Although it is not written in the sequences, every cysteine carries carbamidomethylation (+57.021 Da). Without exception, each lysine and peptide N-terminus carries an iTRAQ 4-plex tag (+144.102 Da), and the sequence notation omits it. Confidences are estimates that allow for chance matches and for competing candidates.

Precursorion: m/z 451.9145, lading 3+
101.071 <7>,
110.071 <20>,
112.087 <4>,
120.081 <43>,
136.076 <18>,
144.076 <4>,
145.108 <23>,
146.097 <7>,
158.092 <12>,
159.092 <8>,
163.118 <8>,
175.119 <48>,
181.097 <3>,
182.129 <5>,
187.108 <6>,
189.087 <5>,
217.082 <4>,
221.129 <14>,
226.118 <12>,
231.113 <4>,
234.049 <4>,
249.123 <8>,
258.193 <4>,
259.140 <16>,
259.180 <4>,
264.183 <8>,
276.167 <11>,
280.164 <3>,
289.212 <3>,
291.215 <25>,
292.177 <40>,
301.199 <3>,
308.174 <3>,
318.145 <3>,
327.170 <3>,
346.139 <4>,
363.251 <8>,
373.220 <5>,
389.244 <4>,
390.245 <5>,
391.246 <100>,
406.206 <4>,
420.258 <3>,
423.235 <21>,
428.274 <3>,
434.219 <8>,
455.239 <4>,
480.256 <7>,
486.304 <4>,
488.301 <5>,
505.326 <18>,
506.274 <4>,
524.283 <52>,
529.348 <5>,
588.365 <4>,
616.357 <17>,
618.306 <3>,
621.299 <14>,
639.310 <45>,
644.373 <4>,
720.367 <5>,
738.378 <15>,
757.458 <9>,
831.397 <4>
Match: FVPQVDTFTR
P(correct): 0.99
Modifications: only the fixed ones; Elemental formula: C60[13C]3H96N15[15N]O17; Calculated mass: 1352.7210 Da; Protein: Tektin-2 (Tekt2, Q922G7)
Peak identities: 101.071 -> imm(Q); 112.087 -> imm(R-NH3); 120.081 -> imm(F); 145.108 -> intact tag; 158.092 -> y1-NH3; 175.119 -> y1; 189.087 -> DT-CO internal; 217.082 -> DT internal; 221.129 -> TF-CO internal; 226.118 -> PQ internal; 231.113 -> TF-H2O internal; 249.123 -> TF internal; 259.140 -> y2-NH3; 264.183 -> a1; 276.167 -> y2; 292.177 -> b1; 363.251 -> a2; 391.246 -> b2; 406.206 -> y3-NH3; 423.235 -> y3; 488.301 -> b3; 506.274 -> y4-H2O; 524.283 -> y4; 588.365 -> a4; 616.357 -> b4; 621.299 -> y5-H2O; 639.310 -> y5; 720.367 -> y6-H2O; 738.378 -> y6

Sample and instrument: This one is from Mus musculus. Experimental condition: material: sperm; itraq mix: Cmtm4 knockout and wild type. The digest was prepared with trypsin. The instrument used was Q Exactive.